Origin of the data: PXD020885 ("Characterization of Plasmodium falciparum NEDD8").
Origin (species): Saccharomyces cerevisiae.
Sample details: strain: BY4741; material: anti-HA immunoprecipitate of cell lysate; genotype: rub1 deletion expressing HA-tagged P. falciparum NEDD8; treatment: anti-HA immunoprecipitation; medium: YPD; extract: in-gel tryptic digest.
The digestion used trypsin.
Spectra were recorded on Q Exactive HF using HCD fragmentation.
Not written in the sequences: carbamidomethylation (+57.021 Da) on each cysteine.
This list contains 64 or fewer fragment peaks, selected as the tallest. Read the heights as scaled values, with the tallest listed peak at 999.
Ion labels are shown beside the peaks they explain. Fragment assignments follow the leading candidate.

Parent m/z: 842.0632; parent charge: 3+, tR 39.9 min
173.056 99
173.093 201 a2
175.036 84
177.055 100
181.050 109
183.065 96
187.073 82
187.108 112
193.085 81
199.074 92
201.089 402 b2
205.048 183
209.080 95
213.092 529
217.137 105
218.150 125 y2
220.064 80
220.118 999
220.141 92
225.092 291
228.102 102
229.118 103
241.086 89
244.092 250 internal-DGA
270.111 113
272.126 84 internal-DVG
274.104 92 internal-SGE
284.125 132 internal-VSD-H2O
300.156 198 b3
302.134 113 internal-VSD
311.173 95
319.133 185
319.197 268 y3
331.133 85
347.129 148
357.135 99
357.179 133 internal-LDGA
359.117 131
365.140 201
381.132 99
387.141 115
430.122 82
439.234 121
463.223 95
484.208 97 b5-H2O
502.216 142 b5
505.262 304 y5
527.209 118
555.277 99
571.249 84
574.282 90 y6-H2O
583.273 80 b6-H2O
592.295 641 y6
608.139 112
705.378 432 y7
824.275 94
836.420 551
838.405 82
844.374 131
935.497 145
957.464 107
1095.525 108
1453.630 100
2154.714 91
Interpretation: AEVSDVGNAVLDGADCVM[Oxidation]LSGETAK
Confidence in the match: fairly high
Alternatives: none
Precursor error: +8.3 ppm; Share of listed intensity explained: 35%; Cleavages seen: 8 of 24; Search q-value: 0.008; Protein: Pyruvate kinase 2 (PYK2, P52489); Residues: 315-339; Organism: Saccharomyces cerevisiae; Precursor neutral mass: 2523.168 Da